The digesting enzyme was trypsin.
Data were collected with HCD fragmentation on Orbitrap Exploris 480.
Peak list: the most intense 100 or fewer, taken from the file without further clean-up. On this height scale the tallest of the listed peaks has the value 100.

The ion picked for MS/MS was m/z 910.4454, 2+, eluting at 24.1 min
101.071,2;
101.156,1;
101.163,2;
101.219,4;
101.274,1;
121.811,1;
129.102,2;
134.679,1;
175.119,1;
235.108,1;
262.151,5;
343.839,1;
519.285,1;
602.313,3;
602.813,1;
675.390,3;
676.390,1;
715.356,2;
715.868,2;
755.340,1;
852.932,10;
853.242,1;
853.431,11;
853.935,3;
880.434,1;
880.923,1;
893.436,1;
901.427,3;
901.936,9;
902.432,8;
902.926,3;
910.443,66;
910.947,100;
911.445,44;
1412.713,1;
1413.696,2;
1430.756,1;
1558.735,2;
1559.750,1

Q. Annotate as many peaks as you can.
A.
175.119,y1 +R
262.151,y2 +S
519.285,y4 +KE
675.390,y5 +R
602.313,y9(2+)
852.932,y13(2+)
715.356,b11(2+)
1558.735,b12 +E
1412.713,y11-17
235.108,a2
901.427,parent-18(2+)
901.936,parent-17(2+)
910.443,parent(2+)
755.340,int. PENWLD
101.071,Q immonium
602.813,y9(2+) iso1
676.390,y5 iso1
853.431,y13(2+) iso1
853.935,y13(2+) iso2
902.432,parent-17(2+) iso1
902.926,parent-17(2+) iso2
910.947,parent(2+) iso1
911.445,parent(2+) iso2
1559.750,b12 iso1

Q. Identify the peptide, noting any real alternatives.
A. {"DFQPENWLDRKESR": "99%"}